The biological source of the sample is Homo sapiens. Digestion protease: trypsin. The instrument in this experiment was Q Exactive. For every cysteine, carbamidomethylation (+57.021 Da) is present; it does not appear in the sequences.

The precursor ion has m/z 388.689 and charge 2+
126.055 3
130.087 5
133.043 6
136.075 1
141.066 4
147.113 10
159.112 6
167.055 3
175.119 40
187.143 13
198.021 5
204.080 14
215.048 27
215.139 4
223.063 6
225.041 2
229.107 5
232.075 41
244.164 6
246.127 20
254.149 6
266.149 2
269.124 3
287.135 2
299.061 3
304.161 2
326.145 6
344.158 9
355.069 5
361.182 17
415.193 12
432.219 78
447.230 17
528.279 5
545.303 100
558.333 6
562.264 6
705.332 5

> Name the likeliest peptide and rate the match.
ACIAGER 99%

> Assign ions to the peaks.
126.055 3 ?
130.087 5 ?
133.043 6 immonium C(cam)
136.075 1 ?
141.066 4 ?
147.113 10 ?
159.112 6 ?
167.055 3 ?
175.119 40 y1
187.143 13 ?
198.021 5 ?
204.080 14 a2
215.048 27 ?
215.139 4 ?
223.063 6 ?
225.041 2 ?
229.107 5 ?
232.075 41 b2
244.164 6 ?
246.127 20 ?
254.149 6 ?
266.149 2 ?
269.124 3 ?
287.135 2 y2-NH3
299.061 3 ?
304.161 2 y2
326.145 6 ?
344.158 9 y3-NH3
355.069 5 ?
361.182 17 y3
415.193 12 y4-NH3
432.219 78 y4
447.230 17 ?
528.279 5 y5-NH3
545.303 100 y5
558.333 6 ?
562.264 6 ?
705.332 5 y6

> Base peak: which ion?
Peak m/z 545.303 -> y5: the last 5 residues (IAGER), charge 1+.